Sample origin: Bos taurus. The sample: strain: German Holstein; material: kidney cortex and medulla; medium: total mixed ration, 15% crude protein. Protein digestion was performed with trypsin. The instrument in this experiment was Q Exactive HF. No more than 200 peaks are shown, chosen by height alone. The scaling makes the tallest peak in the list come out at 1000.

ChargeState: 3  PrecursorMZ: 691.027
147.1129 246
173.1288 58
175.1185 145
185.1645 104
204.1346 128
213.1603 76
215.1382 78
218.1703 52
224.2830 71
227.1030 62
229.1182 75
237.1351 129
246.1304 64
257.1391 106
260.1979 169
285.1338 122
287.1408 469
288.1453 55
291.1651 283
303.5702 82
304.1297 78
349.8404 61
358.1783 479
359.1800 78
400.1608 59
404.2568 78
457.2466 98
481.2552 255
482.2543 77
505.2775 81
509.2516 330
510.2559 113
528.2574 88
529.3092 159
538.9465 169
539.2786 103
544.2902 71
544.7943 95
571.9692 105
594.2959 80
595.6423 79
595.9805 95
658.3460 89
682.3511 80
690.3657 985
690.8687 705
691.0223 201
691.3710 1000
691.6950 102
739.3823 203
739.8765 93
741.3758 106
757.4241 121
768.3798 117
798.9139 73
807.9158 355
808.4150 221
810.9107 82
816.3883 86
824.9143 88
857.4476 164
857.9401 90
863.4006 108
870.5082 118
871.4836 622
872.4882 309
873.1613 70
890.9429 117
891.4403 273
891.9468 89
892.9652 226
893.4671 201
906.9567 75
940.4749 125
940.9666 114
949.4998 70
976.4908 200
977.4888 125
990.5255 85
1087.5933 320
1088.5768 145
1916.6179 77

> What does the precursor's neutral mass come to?
Evaluating 3 × (m/z − 1.00728) gives 2070.059 Da.

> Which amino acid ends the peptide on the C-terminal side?
Lysine, K.

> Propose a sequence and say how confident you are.
[Acetyl]-MIAVHFDKPGGPENLYLK, confident

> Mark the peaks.
147.1129 (y1) | 260.1979 (y2) | 990.5255 (y9) | 1087.5933 (y10) | 544.2902 (y10++) | 739.3823 (y13++) | 807.9158 (y14++) | 857.4476 (y15++) | 571.9692 (y15+++) | 892.9652 (y16++) | 949.4998 (y17++) | 287.1408 (b2) | 358.1783 (b3) | 457.2466 (b4) | 594.2959 (b5) | 741.3758 (b6) | 768.3798 (b14++) | 824.9143 (b15++) | 798.9139 (y14-H2O++) | 816.3883 (b15-NH3++) | 691.0223 (precursor+++) | 400.1608 (internal HFD) | 528.2574 (internal HFDK) | 288.1453 (b2 isotope) | 359.1800 (b3 isotope) | 544.7943 (y10++ isotope) | 808.4150 (y14++ isotope) | 893.4671 (y16++ isotope)